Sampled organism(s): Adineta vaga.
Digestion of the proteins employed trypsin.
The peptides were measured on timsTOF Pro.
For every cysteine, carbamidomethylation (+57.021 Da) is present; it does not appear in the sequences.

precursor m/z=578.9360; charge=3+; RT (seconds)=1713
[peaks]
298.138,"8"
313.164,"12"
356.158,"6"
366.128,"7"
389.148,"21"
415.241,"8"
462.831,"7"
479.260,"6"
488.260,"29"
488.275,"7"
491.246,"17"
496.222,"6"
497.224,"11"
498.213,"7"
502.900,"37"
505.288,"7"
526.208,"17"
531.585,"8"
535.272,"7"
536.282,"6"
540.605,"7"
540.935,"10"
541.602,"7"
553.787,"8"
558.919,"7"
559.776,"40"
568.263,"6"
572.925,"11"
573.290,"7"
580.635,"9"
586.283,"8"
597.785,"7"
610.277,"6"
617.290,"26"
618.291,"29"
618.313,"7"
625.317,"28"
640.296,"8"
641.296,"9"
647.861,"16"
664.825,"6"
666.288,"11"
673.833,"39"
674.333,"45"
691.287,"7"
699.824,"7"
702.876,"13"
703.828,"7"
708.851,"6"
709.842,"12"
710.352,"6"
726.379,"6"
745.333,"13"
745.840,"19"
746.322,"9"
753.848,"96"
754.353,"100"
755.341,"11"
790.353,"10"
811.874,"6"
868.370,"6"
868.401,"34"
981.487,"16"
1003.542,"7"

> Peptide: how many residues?
A total of 14 residues.

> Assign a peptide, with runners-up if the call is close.
DLCIDHLNEHANQR (almost certain)

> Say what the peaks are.
313.164: y5++, 389.148: b3, 479.260: int(IDHL), 488.260: y4, 491.246: y8++, 502.900: y12+++, 526.208: int(CIDH), 559.776: y9++, 617.290: y10++, 625.317: y5, 664.825: y11-H2O++, 673.833: y11++, 674.333: y11++ iso1, 745.333: y12-NH3++, 745.840: y12-NH3++ iso1, 753.848: y12++, 754.353: y6, 868.401: y7, 981.487: y8